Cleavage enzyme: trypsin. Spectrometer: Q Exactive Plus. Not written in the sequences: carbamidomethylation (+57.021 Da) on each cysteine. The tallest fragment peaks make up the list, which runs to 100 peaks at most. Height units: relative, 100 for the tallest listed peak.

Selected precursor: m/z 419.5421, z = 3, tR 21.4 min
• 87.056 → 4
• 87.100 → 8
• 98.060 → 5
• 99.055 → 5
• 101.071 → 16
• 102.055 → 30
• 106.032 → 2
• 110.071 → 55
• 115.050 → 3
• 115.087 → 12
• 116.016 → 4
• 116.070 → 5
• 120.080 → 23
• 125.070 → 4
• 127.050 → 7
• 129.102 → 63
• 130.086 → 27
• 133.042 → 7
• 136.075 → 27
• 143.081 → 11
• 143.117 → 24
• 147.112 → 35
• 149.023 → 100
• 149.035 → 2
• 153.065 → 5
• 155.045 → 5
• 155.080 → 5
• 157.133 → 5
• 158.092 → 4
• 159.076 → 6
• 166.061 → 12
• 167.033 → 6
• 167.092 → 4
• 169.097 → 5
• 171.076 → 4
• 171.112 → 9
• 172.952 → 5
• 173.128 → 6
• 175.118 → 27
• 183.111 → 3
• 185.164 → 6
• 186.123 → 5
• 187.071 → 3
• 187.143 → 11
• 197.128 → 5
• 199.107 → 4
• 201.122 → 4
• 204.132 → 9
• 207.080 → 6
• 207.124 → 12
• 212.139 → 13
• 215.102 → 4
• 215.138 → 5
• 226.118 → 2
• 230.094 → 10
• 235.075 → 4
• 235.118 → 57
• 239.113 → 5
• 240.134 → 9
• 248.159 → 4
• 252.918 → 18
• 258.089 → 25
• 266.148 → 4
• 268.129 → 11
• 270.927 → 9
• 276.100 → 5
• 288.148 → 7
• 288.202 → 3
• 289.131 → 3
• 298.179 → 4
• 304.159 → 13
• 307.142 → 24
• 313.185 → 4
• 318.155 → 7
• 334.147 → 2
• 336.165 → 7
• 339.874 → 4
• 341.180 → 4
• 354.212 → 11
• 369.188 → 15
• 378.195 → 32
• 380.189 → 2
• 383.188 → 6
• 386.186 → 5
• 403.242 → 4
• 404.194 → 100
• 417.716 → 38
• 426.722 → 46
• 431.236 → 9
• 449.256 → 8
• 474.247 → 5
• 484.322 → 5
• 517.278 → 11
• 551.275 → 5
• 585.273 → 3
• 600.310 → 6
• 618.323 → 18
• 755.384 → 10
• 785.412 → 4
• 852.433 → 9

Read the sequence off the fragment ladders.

The neutral mass calculated from the precursor m/z 419.5421 and charge 3+ is 1255.604 Da.

We read the y series from the C-terminus, starting from water plus a proton (19.018):
y1 147.112: +128.094 = K
y2 307.142: +160.030 = C(+57.02)
y3 404.194: +97.052 = P
y4 517.278: +113.084 = L/I
y5 618.323: +101.045 = T
y6 755.384: +137.061 = H
y7 852.433: +97.049 = P
MH+ - last y ion: 404.18 = residues left unassigned

Result: [404.18]PHTLPCK, incomplete where a mass is shown. Any L could be I.

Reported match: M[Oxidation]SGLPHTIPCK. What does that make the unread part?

The gap of 404.18 is M[Oxidation]SGL, calculated 404.173.
The peptide's calculated mass is 1255.605 Da.

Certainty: 0.99
Ion assignments: Imm-H (110.071) | y1-H2O (129.102) | y1-NH3 (130.086) | Imm-C(cam) (133.042) | y1 (147.112) | b2-CH4SO (171.076) | a2 (207.080) | b2 (235.075) | y2-H2O (289.131) | y2 (307.142) | int(PHT-H2O) (318.155) | int(PHT) (336.165) | b4-CH4SO (341.180) | y6-H2O(2+) (369.188) | y6(2+) (378.195) | y3-H2O (386.186) | y3 (404.194) | y7-H2O(2+) (417.716) | y7(2+) (426.722) | y4 (517.278) | y5-H2O (600.310) | y5 (618.323) | y6 (755.384) | y7 (852.433)